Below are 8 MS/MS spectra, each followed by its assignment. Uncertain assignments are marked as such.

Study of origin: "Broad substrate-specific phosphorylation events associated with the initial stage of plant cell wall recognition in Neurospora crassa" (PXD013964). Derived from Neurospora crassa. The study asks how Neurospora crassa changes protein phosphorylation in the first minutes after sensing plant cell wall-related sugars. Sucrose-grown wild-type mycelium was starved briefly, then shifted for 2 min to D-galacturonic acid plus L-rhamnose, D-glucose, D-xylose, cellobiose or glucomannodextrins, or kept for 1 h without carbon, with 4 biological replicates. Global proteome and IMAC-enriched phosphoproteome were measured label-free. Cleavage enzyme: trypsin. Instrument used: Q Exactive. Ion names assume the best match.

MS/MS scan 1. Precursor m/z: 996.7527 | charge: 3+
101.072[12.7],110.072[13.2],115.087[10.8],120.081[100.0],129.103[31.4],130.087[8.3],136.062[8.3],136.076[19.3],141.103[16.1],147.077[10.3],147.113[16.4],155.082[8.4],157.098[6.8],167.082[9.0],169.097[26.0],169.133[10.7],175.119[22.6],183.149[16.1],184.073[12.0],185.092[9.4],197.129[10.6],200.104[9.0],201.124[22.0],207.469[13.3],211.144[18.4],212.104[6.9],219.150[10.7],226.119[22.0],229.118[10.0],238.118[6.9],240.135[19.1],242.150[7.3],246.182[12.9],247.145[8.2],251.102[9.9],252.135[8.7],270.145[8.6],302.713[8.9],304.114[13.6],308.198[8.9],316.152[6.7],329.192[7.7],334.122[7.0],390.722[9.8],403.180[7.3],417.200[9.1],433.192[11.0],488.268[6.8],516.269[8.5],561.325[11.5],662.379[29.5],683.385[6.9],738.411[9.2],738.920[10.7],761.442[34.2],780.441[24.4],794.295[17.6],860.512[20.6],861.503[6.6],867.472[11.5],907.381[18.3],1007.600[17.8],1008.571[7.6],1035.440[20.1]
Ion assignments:
ion	m/z
y1	147.113
y2	246.182
y5	561.325
y6	662.379
y7	761.442
y8	860.512
b6	794.295
b7	907.381
b8	1035.440
y1-H2O	129.103
y1-NH3	130.087
a2	251.102
internal-TSD	304.114
internal-SDI	316.152
internal-VTSD	403.180
internal-TSDI	417.200
immonium Q	101.072
immonium F	120.081
immonium Y	136.076
Potential peptides:
  DYDRDELQNS[Phospho]DDDDGFFVVTSDIVK at M+1	probable
Formula: C124H184N31O53P | Calculated monoisotopic mass: 2986.2393 Da | Bonds covered: 9 of 24 | Protein's organism: Neurospora crassa | Measured neutral mass: 2987.236 Da (M+1 peak)

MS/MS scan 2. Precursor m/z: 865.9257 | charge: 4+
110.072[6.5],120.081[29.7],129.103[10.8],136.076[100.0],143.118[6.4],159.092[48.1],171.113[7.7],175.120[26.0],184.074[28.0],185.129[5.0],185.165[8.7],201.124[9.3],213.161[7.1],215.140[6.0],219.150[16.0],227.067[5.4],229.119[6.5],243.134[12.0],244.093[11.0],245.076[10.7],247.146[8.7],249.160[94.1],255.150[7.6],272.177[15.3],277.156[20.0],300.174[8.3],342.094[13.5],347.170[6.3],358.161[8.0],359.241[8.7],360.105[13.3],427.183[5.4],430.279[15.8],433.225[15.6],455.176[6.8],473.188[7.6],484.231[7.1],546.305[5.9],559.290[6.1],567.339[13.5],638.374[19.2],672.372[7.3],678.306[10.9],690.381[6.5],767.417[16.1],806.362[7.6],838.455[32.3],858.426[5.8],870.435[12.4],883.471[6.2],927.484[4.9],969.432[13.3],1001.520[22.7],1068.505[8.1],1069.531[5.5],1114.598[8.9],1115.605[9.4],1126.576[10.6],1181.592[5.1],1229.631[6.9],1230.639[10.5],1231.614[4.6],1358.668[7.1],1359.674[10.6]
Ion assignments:
ion	m/z
y1	175.120
y3	347.170
y4	484.231
y6	678.306
y7	806.362
y8	969.432
y9	1068.505
y10	1181.592
y15²⁺	870.435
b2	247.146
b3	433.225
b4	546.305
a2	219.150
internal-GAD	244.093
internal-PKDAF	559.290
internal-PKDAFI	672.372
immonium H	110.072
immonium F	120.081
immonium Y	136.076
immonium W	159.092
Potential peptides:
  FVWLLGADEFNEADIPKDAFIVYQGHHGDR at M+1	favoured
  FVWLLGADEFN[Deamidated]EADIPKDAFIVYQGHHGDR	outside chance
Protein's organism: Neurospora crassa | Measured neutral mass: 3459.674 Da (M+1 peak)

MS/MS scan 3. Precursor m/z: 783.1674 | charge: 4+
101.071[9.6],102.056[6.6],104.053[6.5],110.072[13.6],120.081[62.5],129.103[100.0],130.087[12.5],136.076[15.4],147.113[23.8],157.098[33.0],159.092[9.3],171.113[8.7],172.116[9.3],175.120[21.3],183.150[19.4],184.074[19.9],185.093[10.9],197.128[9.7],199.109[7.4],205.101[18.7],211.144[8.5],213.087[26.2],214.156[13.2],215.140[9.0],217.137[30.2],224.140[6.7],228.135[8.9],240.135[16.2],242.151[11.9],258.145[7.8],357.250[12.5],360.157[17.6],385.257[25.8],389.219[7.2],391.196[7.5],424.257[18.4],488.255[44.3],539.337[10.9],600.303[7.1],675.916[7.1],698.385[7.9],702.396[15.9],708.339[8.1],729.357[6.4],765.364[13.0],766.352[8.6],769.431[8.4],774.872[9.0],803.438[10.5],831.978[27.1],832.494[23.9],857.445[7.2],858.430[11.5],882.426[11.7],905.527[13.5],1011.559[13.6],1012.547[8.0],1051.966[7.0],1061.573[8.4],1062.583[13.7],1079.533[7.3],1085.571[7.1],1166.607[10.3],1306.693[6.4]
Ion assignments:
ion	m/z
y1	147.113
y3	357.250
y15²⁺	831.978
y16²⁺	905.527
y18²⁺	1011.559
y1-H2O	129.103
y1-NH3	130.087
a2	205.101
immonium Q	101.071
immonium E	102.056
immonium M	104.053
immonium F	120.081
Potential peptides:
  TMKENVEKFPDFPTDQAIIRPLSNPIK at M+1	uncertain
Measured neutral mass: 3128.640 Da (M+1 peak)

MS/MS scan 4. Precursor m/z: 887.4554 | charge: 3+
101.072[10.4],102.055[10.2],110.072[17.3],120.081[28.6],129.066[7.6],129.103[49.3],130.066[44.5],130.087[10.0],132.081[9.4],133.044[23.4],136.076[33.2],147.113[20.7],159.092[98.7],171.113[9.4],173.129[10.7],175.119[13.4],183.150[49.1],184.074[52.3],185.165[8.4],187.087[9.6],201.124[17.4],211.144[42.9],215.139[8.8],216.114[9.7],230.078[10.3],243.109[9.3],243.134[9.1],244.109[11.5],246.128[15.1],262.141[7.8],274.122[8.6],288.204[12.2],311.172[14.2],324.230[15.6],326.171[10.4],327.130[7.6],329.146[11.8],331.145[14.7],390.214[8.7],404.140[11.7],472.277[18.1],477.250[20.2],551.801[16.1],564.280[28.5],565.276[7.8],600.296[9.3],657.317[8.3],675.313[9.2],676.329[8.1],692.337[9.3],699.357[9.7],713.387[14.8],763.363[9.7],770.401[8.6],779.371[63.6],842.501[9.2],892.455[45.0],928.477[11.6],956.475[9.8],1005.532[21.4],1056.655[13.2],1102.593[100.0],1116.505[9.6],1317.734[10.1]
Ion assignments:
ion	m/z
y1	147.113
y3	390.214
y4	477.250
y5	564.280
y6	692.337
y7	779.371
y8	892.455
y9	1005.532
y10	1102.593
y10²⁺	551.801
b5	600.296
b6	713.387
b7	770.401
b8	956.475
b9	1116.505
y1-H2O	129.103
y1-NH3	130.087
y6-NH3	675.313
internal-GA	129.066
internal-LG	171.113
internal-SL-CO	173.129
internal-LP-CO	183.150
internal-SL	201.124
internal-LP	211.144
internal-EL-CO	215.139
internal-GW-CO	216.114
internal-DN	230.078
internal-EL	243.134
internal-GW	244.109
internal-C[Carbamidomethyl]L-CO	246.128
internal-C[Carbamidomethyl]L	274.122
internal-LPL	324.230
internal-C[Carbamidomethyl]LG	331.145
internal-GWC[Carbamidomethyl]	404.140
immonium Q	101.072
immonium E	102.055
immonium C(cam)	133.044
immonium W	159.092
Potential peptides:
  IKDNELGWC[Carbamidomethyl]LGASLPLLSQSSGWK at M+1	secure
Formula: C119H187N31O36S | Calculated monoisotopic mass: 2658.3476 Da | Bonds covered: 14 of 23 | Protein's organism: Neurospora crassa | Measured neutral mass: 2659.344 Da (M+1 peak)

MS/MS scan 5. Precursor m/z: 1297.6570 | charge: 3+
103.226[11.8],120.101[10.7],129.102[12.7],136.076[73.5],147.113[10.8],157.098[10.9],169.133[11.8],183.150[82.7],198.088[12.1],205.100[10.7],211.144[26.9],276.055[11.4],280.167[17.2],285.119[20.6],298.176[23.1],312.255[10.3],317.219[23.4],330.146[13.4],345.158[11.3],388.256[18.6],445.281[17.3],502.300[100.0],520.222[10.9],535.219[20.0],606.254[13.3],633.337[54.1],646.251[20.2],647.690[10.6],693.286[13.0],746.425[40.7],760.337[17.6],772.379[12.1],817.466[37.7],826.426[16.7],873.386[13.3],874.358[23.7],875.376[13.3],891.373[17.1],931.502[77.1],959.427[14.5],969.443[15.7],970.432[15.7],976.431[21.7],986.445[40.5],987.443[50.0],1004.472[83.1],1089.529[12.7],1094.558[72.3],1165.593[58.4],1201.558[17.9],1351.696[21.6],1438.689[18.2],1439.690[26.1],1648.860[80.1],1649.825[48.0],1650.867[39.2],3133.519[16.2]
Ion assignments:
ion	m/z
y1	147.113
y3	317.219
y4	388.256
y5	445.281
y6	502.300
y7	633.337
y8	746.425
y9	817.466
y10	931.502
y11	1094.558
y12	1165.593
y13	1351.696
y14	1438.689
y16	1648.860
b5	535.219
b8	891.373
b9	1004.472
y1-H2O	129.102
b6-H2O	646.251
b8-H2O	873.386
b8-NH3	874.358
b9-H2O	986.445
b9-NH3	987.443
a2	205.100
internal-LP-CO	183.150
internal-LP	211.144
internal-PIS-H2O	280.167
internal-PIS	298.176
internal-SWA	345.158
immonium Y	136.076
y14 isotope	1439.690
Potential peptides:
  TMSNTELNLP[Oxidation]VSSASYGSASILPISWAYNALMGGAGLK at M+3	favoured
  TMSNTELNLPVSSASYGSASILPISW[Oxidation]AYNALMGGAGLK at M+3	outside chance
Protein's organism: Neurospora crassa | Measured neutral mass: 3889.949 Da (M+3 peak)

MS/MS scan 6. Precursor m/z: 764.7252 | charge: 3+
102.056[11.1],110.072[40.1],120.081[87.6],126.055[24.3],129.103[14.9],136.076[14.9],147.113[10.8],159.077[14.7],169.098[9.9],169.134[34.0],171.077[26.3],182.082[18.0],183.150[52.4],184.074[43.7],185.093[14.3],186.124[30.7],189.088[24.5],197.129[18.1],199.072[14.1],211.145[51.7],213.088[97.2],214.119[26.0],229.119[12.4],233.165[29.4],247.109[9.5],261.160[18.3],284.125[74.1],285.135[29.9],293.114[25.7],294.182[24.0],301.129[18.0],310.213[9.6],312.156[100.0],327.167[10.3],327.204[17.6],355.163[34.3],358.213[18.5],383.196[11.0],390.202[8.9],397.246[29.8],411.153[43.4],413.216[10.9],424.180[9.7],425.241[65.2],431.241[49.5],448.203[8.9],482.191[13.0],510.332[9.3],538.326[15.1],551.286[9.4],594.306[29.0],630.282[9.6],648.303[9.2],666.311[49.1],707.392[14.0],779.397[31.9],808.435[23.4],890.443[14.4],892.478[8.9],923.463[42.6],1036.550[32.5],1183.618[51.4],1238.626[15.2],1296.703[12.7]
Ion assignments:
ion	m/z
y1	147.113
y2	294.182
y3	431.241
y4	594.306
y5	707.392
y6	808.435
y7	923.463
y8	1036.550
y9	1183.618
y10	1296.703
y1-H2O	129.103
b2-H2O	199.072
b4-H2O	411.153
b5-H2O	482.191
a1	102.056
a2	189.088
internal-PDA	284.125
internal-PVD	312.156
internal-PDAA	355.163
internal-APVD	383.196
internal-PVDL	425.241
internal-PVDLI	538.326
internal-PDAAPV	551.286
immonium H	110.072
immonium F	120.081
immonium Y	136.076
Potential peptides:
  ESPDAAPVDLIFLDTLYHFK at M+1	secure
Formula: C108H159N23O32 | Calculated monoisotopic mass: 2290.1522 Da | Bonds covered: 10 of 19 | Protein's organism: Neurospora crassa | Measured neutral mass: 2291.154 Da (M+1 peak)

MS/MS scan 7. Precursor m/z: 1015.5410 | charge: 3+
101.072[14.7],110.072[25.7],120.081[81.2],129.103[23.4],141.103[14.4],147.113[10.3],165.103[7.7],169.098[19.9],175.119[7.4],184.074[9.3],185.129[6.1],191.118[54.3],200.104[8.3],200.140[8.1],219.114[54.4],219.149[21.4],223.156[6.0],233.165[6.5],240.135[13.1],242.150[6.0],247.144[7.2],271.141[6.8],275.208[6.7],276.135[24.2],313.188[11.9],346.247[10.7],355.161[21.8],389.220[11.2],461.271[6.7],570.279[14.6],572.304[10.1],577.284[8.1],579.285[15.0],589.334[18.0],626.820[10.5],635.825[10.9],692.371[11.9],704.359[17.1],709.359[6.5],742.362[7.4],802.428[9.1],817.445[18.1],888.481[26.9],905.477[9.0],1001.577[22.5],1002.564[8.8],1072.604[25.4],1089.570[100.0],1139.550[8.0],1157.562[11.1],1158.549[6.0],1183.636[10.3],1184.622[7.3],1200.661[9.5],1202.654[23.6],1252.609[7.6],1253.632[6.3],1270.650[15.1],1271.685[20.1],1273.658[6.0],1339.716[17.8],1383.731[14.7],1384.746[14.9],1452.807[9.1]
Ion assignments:
ion	m/z
y1	147.113
y2	275.208
y3	346.247
y4	461.271
y5	589.334
y6	704.359
y7	817.445
y8	888.481
y9	1001.577
y10	1072.604
y11	1200.661
y12	1271.685
b2	247.144
b11	1157.562
b11²⁺	579.285
b12	1270.650
b12²⁺	635.825
b13	1383.731
b13²⁺	692.371
y1-H2O	129.103
y5-NH3	572.304
y11-NH3	1183.636
b11-H2O	1139.550
b11-H2O²⁺	570.279
b12-NH3	1253.632
b12-H2O²⁺	626.820
a2	219.149
internal-LA	185.129
internal-AQ	200.104
internal-AK	200.140
internal-QL	242.150
internal-AQA	271.141
internal-FQ	276.135
internal-QLA	313.188
internal-LFQ	389.220
immonium Q	101.072
immonium H	110.072
immonium F	120.081
b13 isotope	1384.746
Potential peptides:
  VFGEQTVHSATLLFQLAQALALDQDAKK at M+2	uncertain
  VFGEQTVHSATLLFQ[Deamidated]LAQALALDQDAKK at M+1	uncertain
Protein's organism: Neurospora crassa | Measured neutral mass: 3043.601 Da (M+2 peak)

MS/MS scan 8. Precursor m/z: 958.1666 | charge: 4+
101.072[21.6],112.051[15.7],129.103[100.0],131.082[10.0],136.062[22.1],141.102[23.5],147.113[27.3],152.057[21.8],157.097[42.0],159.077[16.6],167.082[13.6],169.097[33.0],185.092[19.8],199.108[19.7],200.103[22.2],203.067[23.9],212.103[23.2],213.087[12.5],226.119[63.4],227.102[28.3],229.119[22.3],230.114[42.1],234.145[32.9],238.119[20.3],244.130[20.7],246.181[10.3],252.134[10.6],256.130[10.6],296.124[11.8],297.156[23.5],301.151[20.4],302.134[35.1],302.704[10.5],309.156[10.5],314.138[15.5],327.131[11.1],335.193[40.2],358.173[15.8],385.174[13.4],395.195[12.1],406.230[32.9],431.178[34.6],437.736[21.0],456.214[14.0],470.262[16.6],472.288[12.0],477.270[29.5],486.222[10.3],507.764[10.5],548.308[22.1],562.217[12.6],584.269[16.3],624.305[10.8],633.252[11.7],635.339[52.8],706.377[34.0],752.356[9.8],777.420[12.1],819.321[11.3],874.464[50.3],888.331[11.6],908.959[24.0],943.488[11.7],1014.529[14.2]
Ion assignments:
ion	m/z
y1	147.113
y2	234.145
y3	335.193
y4	406.230
y5	477.270
y6	548.308
y7	635.339
y8	706.377
y9	777.420
y10	874.464
y10²⁺	437.736
b2	203.067
b3	302.134
b4	431.178
b5	562.217
b6	633.252
b8	819.321
y1-H2O	129.103
y11-H3PO4	943.488
y12-H3PO4	1014.529
y12-H3PO4²⁺	507.764
b9-H2O	888.331
internal-ASA-H2O	212.103
internal-AAT-H2O	226.119
internal-ASA	230.114
internal-AAT	244.130
internal-PES-H2O	296.124
internal-AQT	301.151
internal-PES	314.138
internal-QTQ	358.173
internal-APES	385.174
internal-PAPE	395.195
internal-PESAAQ	584.269
immonium Q	101.072
Potential peptides:
  SDVEMADASAAQTPAPESAAQTQQTDDAS[Phospho]PAASAAATSK at M+1	favoured
Measured neutral mass: 3828.637 Da (M+1 peak)